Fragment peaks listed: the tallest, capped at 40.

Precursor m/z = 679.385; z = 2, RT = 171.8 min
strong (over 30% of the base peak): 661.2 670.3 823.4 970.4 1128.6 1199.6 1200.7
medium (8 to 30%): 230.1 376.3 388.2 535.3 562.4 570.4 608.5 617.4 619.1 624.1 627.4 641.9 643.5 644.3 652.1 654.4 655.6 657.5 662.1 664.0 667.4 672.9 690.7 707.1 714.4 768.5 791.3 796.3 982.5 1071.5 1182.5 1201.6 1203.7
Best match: [TMT6plex]-GTFFGGWK[TMT6plex]
Reliability: 0.99
Chemical formula: C61[13C]8H98N12[15N]2O14
Monoisotopic mass: 1356.7596 Da
Share of listed intensity explained: 28%
Protein match: All-trans-retinol dehydrogenase [NAD(+)] ADH4 (Adh4, Q64563)
Position in protein: 319-326
Measured neutral mass: 1356.755 Da
Order not fixed by the main ion series: F4-G5
Matched peaks: 376.3 = y1 | 388.2 = b2 | 535.3 = b3 | 562.4 = y2 | 619.1 = y3 | 670.3 = prec-H2O++ | 796.3 = b6 | 823.4 = y5 | 970.4 = y6 | 982.5 = b7 | 1071.5 = y7

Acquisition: The origin of the sample is Rattus norvegicus. Sample details: strain: Han Wistar (RjHan:WI); time: 12 weeks on diet; diet: CDAA and CSAA animals mixed in one TMT plex. Proteins were cut into peptides with trypsin. These are CID spectra acquired on Orbitrap Fusion Lumos. Low-resolution MS/MS; allow 0.5 m/z on fragment masses.